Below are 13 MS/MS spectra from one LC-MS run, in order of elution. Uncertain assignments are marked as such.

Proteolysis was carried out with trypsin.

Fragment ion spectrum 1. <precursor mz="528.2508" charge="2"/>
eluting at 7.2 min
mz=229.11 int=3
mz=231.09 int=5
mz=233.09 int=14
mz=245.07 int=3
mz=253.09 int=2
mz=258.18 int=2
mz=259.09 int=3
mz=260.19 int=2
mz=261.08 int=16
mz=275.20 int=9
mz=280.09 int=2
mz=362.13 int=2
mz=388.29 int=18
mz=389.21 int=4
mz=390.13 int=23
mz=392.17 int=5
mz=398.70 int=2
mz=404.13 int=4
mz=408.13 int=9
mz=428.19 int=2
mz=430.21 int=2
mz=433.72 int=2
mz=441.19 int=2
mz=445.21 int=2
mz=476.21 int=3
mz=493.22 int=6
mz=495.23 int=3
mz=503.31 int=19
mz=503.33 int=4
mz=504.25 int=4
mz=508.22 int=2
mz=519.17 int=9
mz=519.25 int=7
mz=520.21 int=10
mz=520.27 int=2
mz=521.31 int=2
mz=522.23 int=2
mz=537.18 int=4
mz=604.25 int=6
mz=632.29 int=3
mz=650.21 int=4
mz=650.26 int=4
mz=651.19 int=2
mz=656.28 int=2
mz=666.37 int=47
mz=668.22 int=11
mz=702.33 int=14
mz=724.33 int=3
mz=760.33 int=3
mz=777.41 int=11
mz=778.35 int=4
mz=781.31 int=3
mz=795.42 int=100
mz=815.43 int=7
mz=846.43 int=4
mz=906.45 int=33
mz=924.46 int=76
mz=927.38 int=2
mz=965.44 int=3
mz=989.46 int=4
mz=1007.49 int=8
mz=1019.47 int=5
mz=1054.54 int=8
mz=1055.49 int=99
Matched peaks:
* 275.20 = y2
* 388.29 = y3
* 503.31 = y4
* 666.37 = y5
* 795.42 = y6
* 924.46 = y7
* 261.08 = b2
* 390.13 = b3
* 668.22 = b5
* 781.31 = b6
* 258.18 = y2-NH3
* 777.41 = y6-H2O
* 389.21 = y6-H2O 2+
* 906.45 = y7-H2O
* 650.21 = b5-H2O
* 233.09 = a2
* 362.13 = a3
* 519.25 = p-H2O 2+
* 1055.49 = p
* 392.17 = YDL internal
* 408.13 = EYD internal
* 520.27 = YDLK internal
* 537.18 = EEYD internal
Interpretation: MEEYDLKK
ID confidence: secure
Modified residues: none
Elemental formula: C46H74N10O16S
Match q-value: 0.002

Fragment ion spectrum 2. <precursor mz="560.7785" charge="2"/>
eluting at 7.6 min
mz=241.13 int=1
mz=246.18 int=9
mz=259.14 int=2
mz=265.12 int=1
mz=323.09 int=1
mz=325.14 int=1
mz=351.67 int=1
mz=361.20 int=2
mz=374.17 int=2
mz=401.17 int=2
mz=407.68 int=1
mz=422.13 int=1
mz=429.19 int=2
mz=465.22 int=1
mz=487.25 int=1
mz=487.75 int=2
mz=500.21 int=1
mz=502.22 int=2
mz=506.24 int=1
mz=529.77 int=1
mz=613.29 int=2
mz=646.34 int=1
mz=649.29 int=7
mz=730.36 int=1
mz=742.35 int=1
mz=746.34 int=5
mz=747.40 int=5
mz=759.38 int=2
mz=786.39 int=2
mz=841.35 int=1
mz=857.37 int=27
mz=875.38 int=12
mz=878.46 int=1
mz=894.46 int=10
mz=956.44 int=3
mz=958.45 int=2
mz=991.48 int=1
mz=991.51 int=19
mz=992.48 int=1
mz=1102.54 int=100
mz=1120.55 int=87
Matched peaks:
* 246.18 = y2
* 361.20 = y3
* 646.34 = y5
* 747.40 = y6
* 894.46 = y7
* 991.51 = y8
* 374.17 = b3
* 875.38 = b7
* 730.36 = y6-NH3
* 487.25 = y8-H2O 2+
* 487.75 = y8-NH3 2+
* 613.29 = b5-H2O
* 742.35 = b6-H2O
* 857.37 = b7-H2O
* 429.19 = b7-H2O 2+
* 956.44 = b8-H2O
* 1120.55 = p
* 401.17 = RED internal
* 502.22 = TRED internal
* 746.34 = PFTRED internal
Interpretation: EPFTREDVK
ID confidence: secure
Modified residues: none
Elemental formula: C49H77N13O17
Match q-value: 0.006

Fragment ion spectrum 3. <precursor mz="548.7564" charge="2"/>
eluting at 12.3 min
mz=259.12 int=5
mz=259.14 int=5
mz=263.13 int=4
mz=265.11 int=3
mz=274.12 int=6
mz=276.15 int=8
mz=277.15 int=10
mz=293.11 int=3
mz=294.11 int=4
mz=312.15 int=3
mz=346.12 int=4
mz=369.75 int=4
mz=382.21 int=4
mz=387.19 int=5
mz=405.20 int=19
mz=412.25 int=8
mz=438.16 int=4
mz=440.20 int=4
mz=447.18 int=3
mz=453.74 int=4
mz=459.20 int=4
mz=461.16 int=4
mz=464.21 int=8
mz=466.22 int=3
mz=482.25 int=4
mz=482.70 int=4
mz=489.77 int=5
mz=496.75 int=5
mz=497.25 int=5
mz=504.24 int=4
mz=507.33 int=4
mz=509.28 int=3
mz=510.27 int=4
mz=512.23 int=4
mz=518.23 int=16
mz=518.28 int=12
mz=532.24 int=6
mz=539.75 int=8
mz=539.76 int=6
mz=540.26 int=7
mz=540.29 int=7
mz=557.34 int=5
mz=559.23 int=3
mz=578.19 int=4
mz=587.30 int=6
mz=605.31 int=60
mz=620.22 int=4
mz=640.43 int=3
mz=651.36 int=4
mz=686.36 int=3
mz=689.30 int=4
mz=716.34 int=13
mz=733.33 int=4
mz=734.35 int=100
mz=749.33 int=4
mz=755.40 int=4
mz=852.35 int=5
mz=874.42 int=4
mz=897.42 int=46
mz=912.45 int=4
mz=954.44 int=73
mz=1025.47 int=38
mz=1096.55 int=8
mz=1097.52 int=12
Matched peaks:
* 276.15 = y2
* 405.20 = y3
* 518.28 = y4
* 605.31 = y5
* 734.35 = y6
* 897.42 = y7
* 954.44 = y8
* 1025.47 = y9
* 259.12 = y2-NH3
* 387.19 = y3-H2O
* 587.30 = y5-H2O
* 716.34 = y6-H2O
* 440.20 = y7-H2O 2+
* 504.24 = y9-H2O 2+
* 539.76 = p-H2O 2+
* 293.11 = YE internal
* 459.20 = ESLE internal
* 540.26 = p-H2O 2+ iso1
Interpretation: AAGYESLEEK
ID confidence: secure
Modified residues: none
Elemental formula: C47H73N11O19
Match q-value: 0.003

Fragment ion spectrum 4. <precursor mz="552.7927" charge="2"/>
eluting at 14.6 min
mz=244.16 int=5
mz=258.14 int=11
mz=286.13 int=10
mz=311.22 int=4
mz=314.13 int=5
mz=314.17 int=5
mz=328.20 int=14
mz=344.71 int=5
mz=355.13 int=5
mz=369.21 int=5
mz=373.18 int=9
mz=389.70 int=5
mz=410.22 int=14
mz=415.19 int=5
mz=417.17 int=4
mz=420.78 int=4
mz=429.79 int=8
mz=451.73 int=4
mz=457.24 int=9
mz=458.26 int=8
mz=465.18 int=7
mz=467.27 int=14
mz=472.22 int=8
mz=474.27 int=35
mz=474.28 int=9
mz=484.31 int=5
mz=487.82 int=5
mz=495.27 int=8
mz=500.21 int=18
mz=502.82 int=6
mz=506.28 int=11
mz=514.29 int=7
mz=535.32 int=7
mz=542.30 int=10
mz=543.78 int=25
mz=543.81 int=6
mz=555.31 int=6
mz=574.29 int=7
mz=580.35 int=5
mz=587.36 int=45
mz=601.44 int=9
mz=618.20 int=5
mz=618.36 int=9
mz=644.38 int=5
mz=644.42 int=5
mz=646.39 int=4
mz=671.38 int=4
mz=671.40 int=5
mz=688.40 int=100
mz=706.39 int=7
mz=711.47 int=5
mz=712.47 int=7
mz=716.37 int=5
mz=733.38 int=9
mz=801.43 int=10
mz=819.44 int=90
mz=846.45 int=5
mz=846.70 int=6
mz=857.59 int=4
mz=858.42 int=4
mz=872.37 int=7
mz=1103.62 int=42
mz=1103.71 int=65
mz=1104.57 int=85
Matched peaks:
* 474.27 = y4
* 587.36 = y5
* 688.40 = y6
* 819.44 = y7
* 410.22 = y7 2+
* 495.27 = y9 2+
* 286.13 = b3
* 417.17 = b4
* 457.24 = y4-NH3
* 671.38 = y6-NH3
* 801.43 = y7-H2O
* 458.26 = y8-NH3 2+
* 500.21 = b5-H2O
* 258.14 = a3
* 543.78 = p-H2O 2+
* 1104.57 = p
Interpretation: DGIMTLNGKR
ID confidence: probable
Modified residues: none
Elemental formula: C45H81N15O15S
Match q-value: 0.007

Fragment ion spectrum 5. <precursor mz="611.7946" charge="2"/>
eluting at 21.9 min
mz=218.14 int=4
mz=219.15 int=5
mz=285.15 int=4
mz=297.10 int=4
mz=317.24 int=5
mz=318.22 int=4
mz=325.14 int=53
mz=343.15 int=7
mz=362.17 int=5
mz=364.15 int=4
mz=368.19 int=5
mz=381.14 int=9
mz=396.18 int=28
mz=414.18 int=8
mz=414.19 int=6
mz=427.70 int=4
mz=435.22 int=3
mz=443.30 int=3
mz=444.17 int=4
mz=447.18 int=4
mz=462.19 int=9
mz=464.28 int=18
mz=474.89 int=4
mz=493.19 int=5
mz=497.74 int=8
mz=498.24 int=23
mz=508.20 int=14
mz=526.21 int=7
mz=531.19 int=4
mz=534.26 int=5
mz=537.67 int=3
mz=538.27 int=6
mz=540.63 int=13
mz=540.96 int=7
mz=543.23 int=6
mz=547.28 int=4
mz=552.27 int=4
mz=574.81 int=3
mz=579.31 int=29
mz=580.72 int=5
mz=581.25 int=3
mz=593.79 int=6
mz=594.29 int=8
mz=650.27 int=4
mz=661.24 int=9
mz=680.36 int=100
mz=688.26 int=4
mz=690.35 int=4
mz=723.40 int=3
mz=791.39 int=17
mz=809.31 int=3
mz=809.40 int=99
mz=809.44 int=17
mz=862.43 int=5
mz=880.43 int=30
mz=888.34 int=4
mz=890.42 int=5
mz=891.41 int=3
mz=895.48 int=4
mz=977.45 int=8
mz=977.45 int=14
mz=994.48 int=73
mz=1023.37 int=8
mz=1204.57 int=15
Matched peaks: no assignments
Interpretation: none found

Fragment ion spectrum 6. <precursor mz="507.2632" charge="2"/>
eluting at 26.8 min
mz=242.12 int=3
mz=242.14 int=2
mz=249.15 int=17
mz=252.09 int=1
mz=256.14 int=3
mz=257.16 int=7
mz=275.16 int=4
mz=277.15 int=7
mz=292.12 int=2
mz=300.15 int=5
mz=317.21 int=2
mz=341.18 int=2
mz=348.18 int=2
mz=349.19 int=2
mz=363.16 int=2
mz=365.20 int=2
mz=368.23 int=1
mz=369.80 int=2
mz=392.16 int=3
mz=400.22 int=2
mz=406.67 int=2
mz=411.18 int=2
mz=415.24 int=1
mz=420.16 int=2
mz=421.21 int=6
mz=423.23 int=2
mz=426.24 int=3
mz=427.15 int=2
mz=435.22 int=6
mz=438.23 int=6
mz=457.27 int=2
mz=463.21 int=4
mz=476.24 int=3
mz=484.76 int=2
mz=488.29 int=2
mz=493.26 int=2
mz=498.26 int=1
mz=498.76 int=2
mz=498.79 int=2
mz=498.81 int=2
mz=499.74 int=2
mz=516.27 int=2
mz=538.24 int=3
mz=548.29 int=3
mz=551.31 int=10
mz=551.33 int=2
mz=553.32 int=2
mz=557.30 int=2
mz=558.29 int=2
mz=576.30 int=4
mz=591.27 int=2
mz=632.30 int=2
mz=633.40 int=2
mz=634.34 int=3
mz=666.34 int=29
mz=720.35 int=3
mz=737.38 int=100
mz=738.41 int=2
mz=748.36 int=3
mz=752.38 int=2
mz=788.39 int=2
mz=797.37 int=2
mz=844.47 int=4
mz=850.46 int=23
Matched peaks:
* 551.31 = y4
* 666.34 = y5
* 737.38 = y6
* 850.46 = y7
* 277.15 = b2
* 463.21 = b4
* 591.27 = b5
* 720.35 = y6-NH3
* 249.15 = a2
* 435.22 = a4
* 300.15 = LAD internal
Interpretation: YLADQYLK
ID confidence: probable
Modified residues: none
Elemental formula: C48H72N10O14
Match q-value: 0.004

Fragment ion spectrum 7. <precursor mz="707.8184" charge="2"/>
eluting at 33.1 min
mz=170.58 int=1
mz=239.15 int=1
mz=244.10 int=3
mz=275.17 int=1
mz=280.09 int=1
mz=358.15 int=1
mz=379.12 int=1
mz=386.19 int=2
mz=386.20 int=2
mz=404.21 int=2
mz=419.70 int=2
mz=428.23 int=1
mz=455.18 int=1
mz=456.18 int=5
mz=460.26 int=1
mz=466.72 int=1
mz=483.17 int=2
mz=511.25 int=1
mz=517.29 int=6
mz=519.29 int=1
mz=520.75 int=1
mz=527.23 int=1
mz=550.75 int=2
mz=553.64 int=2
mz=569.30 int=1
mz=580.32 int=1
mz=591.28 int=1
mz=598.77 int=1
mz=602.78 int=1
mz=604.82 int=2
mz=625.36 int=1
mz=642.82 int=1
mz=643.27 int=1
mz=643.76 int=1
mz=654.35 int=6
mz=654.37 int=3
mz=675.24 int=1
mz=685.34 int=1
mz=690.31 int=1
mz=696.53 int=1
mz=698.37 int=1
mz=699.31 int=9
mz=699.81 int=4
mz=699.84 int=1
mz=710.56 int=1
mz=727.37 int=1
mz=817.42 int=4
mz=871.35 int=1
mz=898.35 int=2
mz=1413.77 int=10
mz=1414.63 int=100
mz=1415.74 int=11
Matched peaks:
* 275.17 = y2
* 404.21 = y3
* 517.29 = y4
* 654.35 = y5
* 817.42 = y6
* 898.35 = b7
* 386.20 = y3-H2O
* 550.75 = y8-NH3 2+
* 280.09 = b3-H2O
* 699.31 = p-NH3 2+
* 1414.63 = p
Interpretation: [Gln->pyro-Glu]-QEGWNYHLEQK
ID confidence: probable
Modified residues: cyclisation to pyroglutamate on the N-terminus
Elemental formula: C64H87N17O20
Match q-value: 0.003

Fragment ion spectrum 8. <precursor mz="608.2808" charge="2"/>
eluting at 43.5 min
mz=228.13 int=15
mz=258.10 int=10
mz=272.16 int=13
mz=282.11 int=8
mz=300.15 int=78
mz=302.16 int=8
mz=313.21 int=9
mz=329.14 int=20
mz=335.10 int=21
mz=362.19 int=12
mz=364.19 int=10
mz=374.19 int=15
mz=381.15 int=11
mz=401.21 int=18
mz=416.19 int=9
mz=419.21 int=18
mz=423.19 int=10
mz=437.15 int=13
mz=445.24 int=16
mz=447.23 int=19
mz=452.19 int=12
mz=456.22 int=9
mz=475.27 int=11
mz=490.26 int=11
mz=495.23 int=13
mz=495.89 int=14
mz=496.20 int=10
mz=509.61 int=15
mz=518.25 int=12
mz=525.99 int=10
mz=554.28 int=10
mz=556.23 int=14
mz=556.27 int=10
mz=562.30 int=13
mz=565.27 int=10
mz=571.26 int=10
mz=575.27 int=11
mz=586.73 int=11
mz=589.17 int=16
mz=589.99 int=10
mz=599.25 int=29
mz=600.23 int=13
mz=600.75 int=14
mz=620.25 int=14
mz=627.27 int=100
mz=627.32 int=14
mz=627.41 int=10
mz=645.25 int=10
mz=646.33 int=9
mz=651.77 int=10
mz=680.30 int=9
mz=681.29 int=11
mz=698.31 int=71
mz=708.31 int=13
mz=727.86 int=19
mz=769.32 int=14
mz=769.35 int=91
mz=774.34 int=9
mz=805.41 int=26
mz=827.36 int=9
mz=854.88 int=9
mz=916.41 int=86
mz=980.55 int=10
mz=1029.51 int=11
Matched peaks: no assignments
Interpretation: unknown

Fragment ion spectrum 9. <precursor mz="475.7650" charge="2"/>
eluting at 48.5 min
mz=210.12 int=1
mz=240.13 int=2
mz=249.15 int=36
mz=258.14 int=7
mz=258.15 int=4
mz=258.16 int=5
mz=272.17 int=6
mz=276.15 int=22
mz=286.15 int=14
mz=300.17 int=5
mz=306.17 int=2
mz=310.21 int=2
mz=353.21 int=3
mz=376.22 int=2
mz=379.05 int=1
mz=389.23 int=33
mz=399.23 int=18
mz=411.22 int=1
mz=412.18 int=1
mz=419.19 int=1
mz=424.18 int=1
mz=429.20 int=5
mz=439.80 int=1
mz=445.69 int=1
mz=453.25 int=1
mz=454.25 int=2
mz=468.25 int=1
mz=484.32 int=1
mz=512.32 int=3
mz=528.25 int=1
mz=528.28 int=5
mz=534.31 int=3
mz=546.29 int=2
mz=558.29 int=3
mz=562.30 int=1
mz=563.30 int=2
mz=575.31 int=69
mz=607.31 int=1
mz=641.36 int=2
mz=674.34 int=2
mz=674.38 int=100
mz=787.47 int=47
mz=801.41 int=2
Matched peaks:
* 276.15 = y2
* 389.23 = y3
* 575.31 = y4
* 674.38 = y5
* 787.47 = y6
* 376.22 = b3
* 562.30 = b4
* 258.15 = y2-H2O
* 558.29 = y4-NH3
* 249.15 = a2
* 534.31 = a4
* 258.16 = VW-CO internal
* 286.15 = VW internal
* 300.17 = WL internal
* 399.23 = LVW internal
* 512.32 = LVWL internal
* 528.28 = VWLE internal
Interpretation: YLVWLEK
ID confidence: favoured

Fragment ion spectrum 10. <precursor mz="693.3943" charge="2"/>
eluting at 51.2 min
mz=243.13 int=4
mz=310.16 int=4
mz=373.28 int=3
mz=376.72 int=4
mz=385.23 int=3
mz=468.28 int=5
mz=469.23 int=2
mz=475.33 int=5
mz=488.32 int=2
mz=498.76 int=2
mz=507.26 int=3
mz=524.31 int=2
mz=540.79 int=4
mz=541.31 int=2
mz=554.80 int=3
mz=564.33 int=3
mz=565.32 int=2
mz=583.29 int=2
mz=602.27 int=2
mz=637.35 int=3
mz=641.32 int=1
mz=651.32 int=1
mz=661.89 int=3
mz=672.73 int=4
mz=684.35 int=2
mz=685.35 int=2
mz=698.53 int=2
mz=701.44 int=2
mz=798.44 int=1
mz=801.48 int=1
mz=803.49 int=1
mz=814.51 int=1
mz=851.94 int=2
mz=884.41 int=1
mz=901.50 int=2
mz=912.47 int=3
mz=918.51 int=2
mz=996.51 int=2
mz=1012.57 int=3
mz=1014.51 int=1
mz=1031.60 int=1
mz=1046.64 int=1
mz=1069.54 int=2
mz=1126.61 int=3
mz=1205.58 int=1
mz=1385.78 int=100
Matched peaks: no assignments
Interpretation: unassigned

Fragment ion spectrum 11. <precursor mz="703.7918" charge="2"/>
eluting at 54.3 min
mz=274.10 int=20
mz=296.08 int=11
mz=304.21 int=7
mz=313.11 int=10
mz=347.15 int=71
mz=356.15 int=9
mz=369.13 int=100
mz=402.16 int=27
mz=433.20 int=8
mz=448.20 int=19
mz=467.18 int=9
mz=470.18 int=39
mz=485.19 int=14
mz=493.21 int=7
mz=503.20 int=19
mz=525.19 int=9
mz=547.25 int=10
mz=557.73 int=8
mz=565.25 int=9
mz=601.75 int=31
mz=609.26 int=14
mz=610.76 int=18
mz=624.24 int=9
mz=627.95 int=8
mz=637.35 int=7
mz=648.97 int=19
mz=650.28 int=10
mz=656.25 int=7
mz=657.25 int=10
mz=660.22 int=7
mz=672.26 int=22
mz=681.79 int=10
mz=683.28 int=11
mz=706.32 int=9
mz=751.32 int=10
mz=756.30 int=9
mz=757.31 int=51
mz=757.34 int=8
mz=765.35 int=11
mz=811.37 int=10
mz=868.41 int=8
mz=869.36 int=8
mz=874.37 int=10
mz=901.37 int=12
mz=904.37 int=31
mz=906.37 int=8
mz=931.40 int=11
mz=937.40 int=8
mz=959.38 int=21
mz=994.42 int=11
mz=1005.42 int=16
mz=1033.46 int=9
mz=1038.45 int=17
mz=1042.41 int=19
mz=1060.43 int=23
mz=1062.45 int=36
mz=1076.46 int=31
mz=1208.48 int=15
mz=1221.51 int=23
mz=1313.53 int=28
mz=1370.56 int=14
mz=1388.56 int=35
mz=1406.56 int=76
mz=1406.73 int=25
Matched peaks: no assignments
Interpretation: not identified

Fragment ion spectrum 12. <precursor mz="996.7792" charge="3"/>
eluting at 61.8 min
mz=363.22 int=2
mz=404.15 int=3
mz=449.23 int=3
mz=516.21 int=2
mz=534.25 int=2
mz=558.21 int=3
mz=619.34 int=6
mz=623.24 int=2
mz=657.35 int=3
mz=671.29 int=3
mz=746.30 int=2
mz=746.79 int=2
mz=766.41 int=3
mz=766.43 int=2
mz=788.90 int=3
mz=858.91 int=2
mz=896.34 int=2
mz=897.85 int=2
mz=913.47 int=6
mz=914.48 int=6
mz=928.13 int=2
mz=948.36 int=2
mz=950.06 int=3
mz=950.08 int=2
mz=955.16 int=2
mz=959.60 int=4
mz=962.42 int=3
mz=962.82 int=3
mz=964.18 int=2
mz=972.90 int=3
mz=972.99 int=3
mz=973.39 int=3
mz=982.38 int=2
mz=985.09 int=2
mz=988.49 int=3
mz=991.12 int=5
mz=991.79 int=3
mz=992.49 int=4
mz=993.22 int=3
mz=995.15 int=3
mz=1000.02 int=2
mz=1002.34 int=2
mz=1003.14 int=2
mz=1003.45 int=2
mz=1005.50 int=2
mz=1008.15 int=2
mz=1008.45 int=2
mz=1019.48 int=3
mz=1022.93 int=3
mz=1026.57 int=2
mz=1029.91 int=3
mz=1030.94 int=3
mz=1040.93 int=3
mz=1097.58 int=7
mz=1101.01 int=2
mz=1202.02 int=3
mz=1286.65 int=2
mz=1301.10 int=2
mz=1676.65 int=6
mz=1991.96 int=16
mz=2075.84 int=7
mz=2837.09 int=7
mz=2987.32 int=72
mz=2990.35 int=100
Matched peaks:
* 449.23 = y5
* 619.34 = y7
* 766.41 = y8
* 913.47 = y9
* 1026.57 = y10
* 1097.58 = y11
* 623.24 = b12 2+
* 1676.65 = b16
* 2075.84 = b20
* 972.90 = b19-H2O 2+
* 973.39 = b19-NH3 2+
* 1029.91 = b20-NH3 2+
* 991.12 = p-NH3 3+
Interpretation: GIAAM[Oxidation]HC[Carbamidomethyl]SANTDMNGENTAIFFGLSGTGK
ID confidence: uncertain
Also possible: GIAAMHC[Carbamidomethyl]SANTDM[Oxidation]NGENTAIFFGLSGTGK (outside chance)
The fragments leave the site open.

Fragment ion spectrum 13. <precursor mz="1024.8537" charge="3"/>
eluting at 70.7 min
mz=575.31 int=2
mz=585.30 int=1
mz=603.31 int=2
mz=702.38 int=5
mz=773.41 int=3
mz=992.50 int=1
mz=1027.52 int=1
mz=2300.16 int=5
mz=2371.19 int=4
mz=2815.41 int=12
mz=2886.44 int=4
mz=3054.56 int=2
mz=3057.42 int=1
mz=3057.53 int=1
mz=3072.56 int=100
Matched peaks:
* 2300.16 = y21
* 2371.19 = y22
* 2815.41 = y26
* 2886.44 = y27
* 603.31 = b6
* 702.38 = b7
* 773.41 = b8
* 585.30 = b6-H2O
* 575.31 = a6
* 3072.56 = p
Interpretation: VSAPTFVAPESGLNDNLNGVERPVSFDIK
ID confidence: uncertain